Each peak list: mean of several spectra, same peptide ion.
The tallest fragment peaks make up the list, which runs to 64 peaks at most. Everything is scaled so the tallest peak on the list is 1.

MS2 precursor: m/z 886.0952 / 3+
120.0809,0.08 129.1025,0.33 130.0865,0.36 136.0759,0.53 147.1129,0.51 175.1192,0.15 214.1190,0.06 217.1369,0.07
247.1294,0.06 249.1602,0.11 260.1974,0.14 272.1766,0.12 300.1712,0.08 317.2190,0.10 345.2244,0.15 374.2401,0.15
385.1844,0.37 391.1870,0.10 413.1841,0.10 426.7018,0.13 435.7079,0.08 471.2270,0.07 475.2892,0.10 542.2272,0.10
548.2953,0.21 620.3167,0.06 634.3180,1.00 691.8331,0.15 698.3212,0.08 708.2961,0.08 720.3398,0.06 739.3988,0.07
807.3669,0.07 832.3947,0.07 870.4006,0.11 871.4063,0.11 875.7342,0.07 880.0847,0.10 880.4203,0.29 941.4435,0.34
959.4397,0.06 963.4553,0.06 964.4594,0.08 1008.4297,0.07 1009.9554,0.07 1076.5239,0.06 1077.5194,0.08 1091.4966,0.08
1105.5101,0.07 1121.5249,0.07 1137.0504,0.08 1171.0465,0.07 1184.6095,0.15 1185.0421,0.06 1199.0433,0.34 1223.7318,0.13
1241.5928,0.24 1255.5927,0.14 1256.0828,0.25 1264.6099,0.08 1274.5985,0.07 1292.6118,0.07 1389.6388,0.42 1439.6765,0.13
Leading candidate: [+71.0371]-RTAEQNNYGIGNGDRAETYTGGLK
Confidence in the match: probable
PTMs: propionamide on the N-terminus
Monoisotopic mass: 2655.2637 Da
Fragment annotation: y1-H2O (129.1025); y1-NH3 (130.0865); imm(Y) (136.0759); y1 (147.1129); y2 (260.1974); y3 (317.2190); y4 (374.2401); y5 (475.2892); y10++ (548.2953); y12++ (634.3180); y7 (739.3988); p-H2O+++ (880.0847); p-NH3+++ (880.4203); b17++ (959.4397); b18++ (1009.9554); a9 (1077.5194); b19++ (1091.4966); b9 (1105.5101); b22++ (1199.0433); b23++ (1255.5927); b23++ iso1 (1256.0828); b12 (1389.6388)

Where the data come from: The sample is from Escherichia coli. Fragmentation method: HCD.